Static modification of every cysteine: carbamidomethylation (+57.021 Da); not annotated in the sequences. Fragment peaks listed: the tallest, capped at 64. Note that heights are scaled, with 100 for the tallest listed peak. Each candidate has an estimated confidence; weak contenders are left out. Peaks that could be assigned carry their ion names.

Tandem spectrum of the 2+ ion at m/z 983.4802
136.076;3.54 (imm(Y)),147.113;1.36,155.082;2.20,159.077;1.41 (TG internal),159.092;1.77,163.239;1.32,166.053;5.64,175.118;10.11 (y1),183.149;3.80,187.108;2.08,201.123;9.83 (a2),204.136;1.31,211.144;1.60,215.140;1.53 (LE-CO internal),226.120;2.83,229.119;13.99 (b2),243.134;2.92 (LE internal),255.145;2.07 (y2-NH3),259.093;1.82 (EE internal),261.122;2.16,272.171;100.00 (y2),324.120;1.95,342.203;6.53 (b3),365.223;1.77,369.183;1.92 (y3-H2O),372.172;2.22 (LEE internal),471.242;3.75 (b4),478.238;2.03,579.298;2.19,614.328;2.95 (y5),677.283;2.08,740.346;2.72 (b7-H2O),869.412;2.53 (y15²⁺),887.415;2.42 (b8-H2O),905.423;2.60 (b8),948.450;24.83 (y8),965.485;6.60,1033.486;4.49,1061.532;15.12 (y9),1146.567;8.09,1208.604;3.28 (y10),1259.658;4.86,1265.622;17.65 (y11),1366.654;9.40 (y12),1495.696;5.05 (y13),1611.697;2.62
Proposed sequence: DLLEETGFLGNYNLDPR 0.99
PTMs: none
Formula: C87H132N22O30
Intensity explained: 80%
Source protein: SET domain-containing protein (SMACR_09068, A0A8S9A534)
Organism: Sordaria macrospora
Precursor neutral mass: 1964.946 Da

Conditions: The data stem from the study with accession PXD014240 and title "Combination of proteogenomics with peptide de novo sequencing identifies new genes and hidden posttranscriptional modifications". The sample is from Sordaria macrospora. Experimental condition: strain: R19027 (wild type); genotype: wild type; genome: PRJNA391581; material: mycelium; time: 7 days; medium: BMM liquid medium; method: trypsin digestion, pH 8. The digestion used trypsin.